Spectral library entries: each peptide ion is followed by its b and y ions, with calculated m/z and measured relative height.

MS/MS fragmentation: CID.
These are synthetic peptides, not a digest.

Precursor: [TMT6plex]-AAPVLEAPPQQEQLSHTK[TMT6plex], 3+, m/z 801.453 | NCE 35
<peaks>
301.207 [6] "b1+"
351.211 [1] "y4++"
372.244 [13] "b2+"
376.276 [8] "y1+"
469.297 [1] "b3+"
477.323 [15] "y2+"
536.303 [2] "y7++"
568.366 [17] "b4+"
600.333 [2] "y8++"
614.382 [14] "y3+"
664.362 [2] "y9++"
681.450 [16] "b5+"
701.414 [24] "y4+"
712.888 [9] "y10++"
761.415 [100] "y11++"
810.492 [34] "b6+"
814.498 [9] "y5+"
861.455 [2] "y13++"
881.529 [90] "b7+"
917.997 [4] "y14++"
942.557 [6] "y6+"
963.518 [3] "b16++"
978.582 [3] "b8+"
1014.042 [7] "b17++"
1016.057 [18] "y16++"
1051.576 [4] "y17++"
1071.600 [8] "y7+"
1199.658 [4] "y8+"
1203.693 [3] "b10+"
1327.717 [1] "y9+"
1331.752 [2] "b11+"
1424.770 [8] "y10+"
1460.795 [2] "b12+"
1521.822 [8] "y11+"
1588.853 [1] "b13+"
1701.937 [1] "b14+"
</peaks>

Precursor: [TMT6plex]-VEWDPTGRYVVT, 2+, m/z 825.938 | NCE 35
<peaks>
329.239 [3] "b1+"
458.281 [8] "b2+"
585.809 [5] "b8++"
644.361 [4] "b3+"
661.822 [2] "y11++"
667.341 [4] "b9++"
694.388 [1] "y6+"
716.875 [16] "b10++"
759.387 [100] "b4+"
766.409 [27] "b11++"
795.436 [12] "y7+"
856.440 [1] "b5+"
892.489 [80] "y8+"
1007.516 [3] "y9+"
1193.595 [5] "y10+"
1322.638 [4] "y11+"
</peaks>

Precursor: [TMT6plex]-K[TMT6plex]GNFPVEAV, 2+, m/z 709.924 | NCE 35
<peaks>
453.284 [18] "b4++"
501.810 [6] "b5++"
514.287 [4] "y5+"
551.345 [20] "b6++"
587.428 [3] "b1+"
615.866 [100] "b7++"
644.450 [1] "b2+"
651.385 [40] "b8++"
661.356 [6] "y6+"
758.492 [4] "b3+"
905.561 [13] "b4+"
1101.682 [3] "b6+"
</peaks>

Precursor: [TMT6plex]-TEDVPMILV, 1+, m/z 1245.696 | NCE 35
<peaks>
460.260 [7] "b2+"
572.348 [2] "y5+"
575.287 [100] "b3+"
671.416 [1] "y6+"
674.356 [83] "b4+"
771.409 [6] "b5+"
902.449 [39] "b6+"
1015.533 [86] "b7+"
1128.617 [76] "b8+"
</peaks>

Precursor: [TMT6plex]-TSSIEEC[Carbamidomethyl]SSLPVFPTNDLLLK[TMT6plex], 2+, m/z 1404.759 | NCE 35
<peaks>
489.360 [6] "y2+"
505.282 [2] "b3+"
602.444 [6] "y3+"
618.366 [6] "b4+"
715.528 [18] "y4+"
747.409 [15] "b5+"
830.555 [4] "y5+"
876.451 [13] "b6+"
944.598 [3] "y6+"
1036.482 [9] "b7+"
1045.646 [3] "y7+"
1123.514 [10] "b8+"
1142.698 [57] "y8+"
1210.546 [24] "b9+"
1289.767 [30] "y9+"
1323.630 [75] "b10+"
1388.835 [2] "y10+"
1420.683 [2] "b11+"
1485.888 [100] "y11+"
1519.751 [19] "b12+"
1598.972 [8] "y12+"
1666.820 [22] "b13+"
1686.004 [7] "y13+"
1773.036 [5] "y14+"
1933.067 [3] "y15+"
</peaks>

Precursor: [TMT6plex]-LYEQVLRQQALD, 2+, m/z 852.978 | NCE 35
<peaks>
343.254 [9] "b1+"
506.318 [6] "b2+"
566.340 [8] "b7++"
574.283 [1] "y5+"
600.323 [1] "y10++"
630.369 [7] "b8++"
635.360 [17] "b3+"
681.854 [2] "y11++"
694.398 [54] "b9++"
730.384 [100] "y6+"
763.419 [21] "b4+"
786.459 [82] "b11++"
843.468 [15] "y7+"
862.487 [17] "b5+"
942.537 [7] "y8+"
975.571 [18] "b6+"
1070.595 [13] "y9+"
1131.672 [8] "b7+"
1199.638 [10] "y10+"
1259.731 [3] "b8+"
1362.701 [24] "y11+"
1387.790 [2] "b9+"
1458.827 [2] "b10+"
</peaks>

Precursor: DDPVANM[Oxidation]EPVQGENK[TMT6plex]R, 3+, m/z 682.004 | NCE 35
<peaks>
328.114 [5] "b3+"
416.746 [8] "y5++"
427.182 [8] "b4+"
480.775 [5] "y6++"
498.219 [13] "b5+"
578.835 [28] "y8++"
612.262 [5] "b6+"
643.357 [28] "y9++"
646.420 [13] "y3+"
716.874 [23] "y10++"
759.298 [5] "b7+"
773.896 [72] "y11++"
775.462 [10] "y4+"
809.414 [100] "y12++"
858.949 [10] "y13++"
888.340 [5] "b8+"
907.475 [8] "y14++"
935.446 [5] "b15++"
</peaks>

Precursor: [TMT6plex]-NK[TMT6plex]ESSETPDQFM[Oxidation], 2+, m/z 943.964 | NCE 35
<peaks>
567.314 [8] "b6++"
617.838 [8] "b7++"
653.260 [17] "y5+"
701.471 [4] "b2+"
723.877 [100] "b9++"
754.308 [8] "y6+"
787.907 [58] "b10++"
830.514 [8] "b3+"
861.441 [92] "b11++"
917.546 [4] "b4+"
1133.620 [17] "b6+"
1234.668 [33] "b7+"
1446.748 [8] "b9+"
</peaks>

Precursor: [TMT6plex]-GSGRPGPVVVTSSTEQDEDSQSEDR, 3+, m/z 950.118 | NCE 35
<peaks>
290.146 [3] "y2+"
469.274 [2] "b8++"
506.221 [3] "y4+"
518.809 [6] "b9++"
568.343 [8] "b10++"
587.346 [5] "b4+"
604.737 [3] "y10++"
618.867 [8] "b11++"
634.279 [2] "y5+"
662.383 [9] "b12++"
705.899 [7] "b13++"
721.311 [54] "y6+"
756.423 [7] "b14++"
806.814 [5] "y14++"
820.944 [17] "b15++"
836.338 [8] "y7+"
884.973 [24] "b16++"
906.872 [2] "y16++"
937.542 [3] "b8+"
942.487 [12] "b17++"
965.381 [21] "y8+"
1007.008 [13] "b18++"
1036.610 [4] "b9+"
1064.521 [100] "b19++"
1080.408 [10] "y9+"
1108.037 [5] "b20++"
1131.504 [2] "y21++"
1135.678 [4] "b10+"
1172.067 [8] "b21++"
1208.466 [9] "y10+"
1209.554 [3] "y22++"
1215.583 [4] "b22++"
1236.726 [3] "b11+"
1238.065 [2] "y23++"
1280.104 [17] "b23++"
1281.581 [1] "y24++"
1323.758 [3] "b12+"
1337.509 [67] "y11+"
1438.556 [6] "y12+"
1525.589 [4] "y13+"
1612.620 [5] "y14+"
1640.880 [3] "b15+"
1713.668 [4] "y15+"
1812.737 [3] "y16+"
</peaks>